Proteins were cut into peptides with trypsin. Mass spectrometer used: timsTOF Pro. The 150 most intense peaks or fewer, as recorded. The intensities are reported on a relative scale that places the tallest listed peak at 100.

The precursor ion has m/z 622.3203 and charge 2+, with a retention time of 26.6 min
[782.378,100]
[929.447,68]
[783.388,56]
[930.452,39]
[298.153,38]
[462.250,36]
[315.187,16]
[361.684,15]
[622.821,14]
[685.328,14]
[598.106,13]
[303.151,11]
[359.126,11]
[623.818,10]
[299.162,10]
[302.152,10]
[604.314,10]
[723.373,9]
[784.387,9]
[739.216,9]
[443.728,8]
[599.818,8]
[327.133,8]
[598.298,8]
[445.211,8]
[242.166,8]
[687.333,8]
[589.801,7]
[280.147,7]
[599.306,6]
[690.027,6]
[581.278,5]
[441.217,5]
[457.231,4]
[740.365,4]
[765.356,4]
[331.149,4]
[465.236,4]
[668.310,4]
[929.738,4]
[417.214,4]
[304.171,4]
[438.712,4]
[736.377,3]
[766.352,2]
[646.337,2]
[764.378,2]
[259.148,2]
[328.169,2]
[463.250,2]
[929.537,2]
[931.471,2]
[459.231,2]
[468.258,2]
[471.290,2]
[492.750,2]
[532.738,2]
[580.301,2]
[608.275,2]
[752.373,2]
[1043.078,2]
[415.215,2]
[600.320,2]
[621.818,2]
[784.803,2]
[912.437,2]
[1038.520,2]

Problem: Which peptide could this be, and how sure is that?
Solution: {"WKFPSPYYR": "almost certain, 98%"}

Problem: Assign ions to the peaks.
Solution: 298.153 -> b2-NH3, 315.187 -> b2, 327.133 -> internal YY, 445.211 -> b7-NH3^2+, 462.250 -> b3, 463.250 -> b3 M+1, 465.236 -> y7^2+, 581.278 -> y4-NH3, 598.298 -> y4, 599.306 -> y4 M+1, 608.275 -> internal PSPYY, 646.337 -> b5, 668.310 -> y5-NH3, 685.328 -> y5, 764.378 -> y6-H2O, 765.356 -> y6-NH3, 782.378 -> y6, 783.388 -> y6 M+1, 784.387 -> y6 M+2, 912.437 -> y7-NH3, 929.447 -> y7, 930.452 -> y7 M+1

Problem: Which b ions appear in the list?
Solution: b2, b3 and b5.

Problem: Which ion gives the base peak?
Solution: m/z 782.378 is y6: the last 6 residues (PSPYYR), charge 1+.

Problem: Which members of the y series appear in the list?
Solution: y4, y5, y6 and y7.